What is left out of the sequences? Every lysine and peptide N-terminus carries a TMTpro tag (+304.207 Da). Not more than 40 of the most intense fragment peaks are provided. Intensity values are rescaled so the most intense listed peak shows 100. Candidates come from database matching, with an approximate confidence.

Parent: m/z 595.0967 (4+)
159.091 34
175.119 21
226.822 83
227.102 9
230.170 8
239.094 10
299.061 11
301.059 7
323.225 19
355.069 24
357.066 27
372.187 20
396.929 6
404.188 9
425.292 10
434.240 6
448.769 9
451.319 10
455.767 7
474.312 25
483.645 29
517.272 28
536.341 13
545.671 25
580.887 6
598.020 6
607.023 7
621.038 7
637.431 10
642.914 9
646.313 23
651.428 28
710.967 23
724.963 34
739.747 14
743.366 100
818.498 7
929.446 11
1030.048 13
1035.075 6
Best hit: RKPPTLFWPEINDR
Confidence: 0.99
Theoretical neutral mass: 2376.3563 Da | Backbone bonds with an ion: 8 of 13 | Protein: Uncharacterized protein (Bd2293, Q6MKT9) | Protein positions: 5-18 | Observed mass: 2376.358 Da | Order not fixed by the main ion series: R1-T5, N12-D13
Labelled peaks: 743.366 -> y(6) | 159.091 -> Imm-W | 724.963 -> b(7)++ | 483.645 -> b(7)+++ | 517.272 -> y(4) | 651.428 -> b(6)++ | 545.671 -> b(8)+++ | 646.313 -> y(5) | 175.119 -> y(1) | 372.187 -> y(6)++ | 929.446 -> y(7) | 642.914 -> b(6)-NH3++ | 227.102 -> int PE | 404.188 -> y(3) | 621.038 -> b(10)+++ | 396.929 -> b(5)+++

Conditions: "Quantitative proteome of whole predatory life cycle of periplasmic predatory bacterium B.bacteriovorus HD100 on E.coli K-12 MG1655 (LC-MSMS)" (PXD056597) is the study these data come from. Sample: Bdellovibrio bacteriovorus HD100. Conditions of this sample: strain: HD100 and K-12 MG1655; material: cell pellet; genotype: wild type; medium: Ca/HEPES buffer. The digesting enzyme was trypsin. Analysis was carried out on Orbitrap Fusion Lumos.